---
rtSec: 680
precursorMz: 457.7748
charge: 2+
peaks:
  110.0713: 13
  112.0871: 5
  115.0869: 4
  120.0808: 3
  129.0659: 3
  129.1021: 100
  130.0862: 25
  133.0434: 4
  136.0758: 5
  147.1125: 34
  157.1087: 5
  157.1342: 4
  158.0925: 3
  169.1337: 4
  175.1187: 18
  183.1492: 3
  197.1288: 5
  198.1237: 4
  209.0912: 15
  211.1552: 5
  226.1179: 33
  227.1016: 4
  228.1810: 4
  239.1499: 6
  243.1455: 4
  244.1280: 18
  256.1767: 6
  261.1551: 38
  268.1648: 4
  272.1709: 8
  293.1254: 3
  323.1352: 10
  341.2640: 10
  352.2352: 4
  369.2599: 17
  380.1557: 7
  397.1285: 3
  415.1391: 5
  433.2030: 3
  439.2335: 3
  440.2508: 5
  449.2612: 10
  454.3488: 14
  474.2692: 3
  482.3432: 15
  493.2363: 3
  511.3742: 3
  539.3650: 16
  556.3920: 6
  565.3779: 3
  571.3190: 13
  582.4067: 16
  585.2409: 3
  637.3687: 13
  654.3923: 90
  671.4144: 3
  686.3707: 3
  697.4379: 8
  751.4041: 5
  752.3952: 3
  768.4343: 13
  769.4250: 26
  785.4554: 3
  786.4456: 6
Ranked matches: {"RVILGDNK": "secure, 99%"}
Modified residues: none; Formula: C39H71N13O12; Theoretical neutral mass: 913.5345 Da; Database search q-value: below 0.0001; Precursor neutral mass: 913.535 Da; Residues whose order the peaks leave open: R1-V2
What each peak is: 112.0871: immonium R-NH3, 129.1021: y1-H2O, 130.0862: y1-NH3, 147.1125: y1, 228.1810: a2, 239.1499: b2-NH3, 243.1455: y2-H2O, 244.1280: y2-NH3, 256.1767: b2, 261.1551: y2, 341.2640: a3, 352.2352: b3-NH3, 369.2599: b3, 433.2030: y4, 449.2612: p-NH3 2+, 454.3488: a4, 482.3432: b4, 539.3650: b5, 637.3687: b6-NH3, 654.3923: b6, 751.4041: b7-NH3, 768.4343: b7

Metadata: Digestion: trypsin. Which instrument and fragmentation? Q Exactive and HCD.